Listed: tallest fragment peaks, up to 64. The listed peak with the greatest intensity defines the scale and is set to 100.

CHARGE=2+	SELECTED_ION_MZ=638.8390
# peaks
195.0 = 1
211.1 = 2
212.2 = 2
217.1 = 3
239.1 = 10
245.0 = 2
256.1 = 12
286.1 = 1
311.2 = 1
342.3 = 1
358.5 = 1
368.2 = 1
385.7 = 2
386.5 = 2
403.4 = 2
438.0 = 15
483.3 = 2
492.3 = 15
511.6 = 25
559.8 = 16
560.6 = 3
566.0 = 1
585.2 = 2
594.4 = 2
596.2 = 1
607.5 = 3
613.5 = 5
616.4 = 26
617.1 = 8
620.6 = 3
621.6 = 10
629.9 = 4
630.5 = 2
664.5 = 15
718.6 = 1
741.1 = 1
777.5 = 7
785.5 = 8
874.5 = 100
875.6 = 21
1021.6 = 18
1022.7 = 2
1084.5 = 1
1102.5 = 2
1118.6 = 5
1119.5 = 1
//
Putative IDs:
- (cam)-TPFPLGDGFIR	70%
- something else	30%
Observed mass: 1275.663 Da
Peaks accounted for:
874.5  y8+
511.6  y9++
875.6  y8+ 13C
1021.6  y9+
559.8  y10++
438.0  y8++
664.5  y6+
492.3  y4+
256.1  b2+
239.1  b2-NH3+
785.5  b7+
777.5  y7+
613.5  b5+
1118.6  y10+
629.9  prec-H2O++
607.5  y5+
483.3  b4-NH3+
1022.7  y9+ 13C
403.4  b3+
1119.5  y10+ 13C

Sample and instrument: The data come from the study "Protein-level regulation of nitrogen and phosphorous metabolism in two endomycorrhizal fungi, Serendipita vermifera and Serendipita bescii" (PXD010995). Source organism: Serendipita vermifera MAFF 305830. Recorded for this sample: method: 2D LC-MS/MS, LTQ Orbitrap. Enzymatic digestion was performed using trypsin. Fragment masses are of low resolution, good to about 0.5 m/z.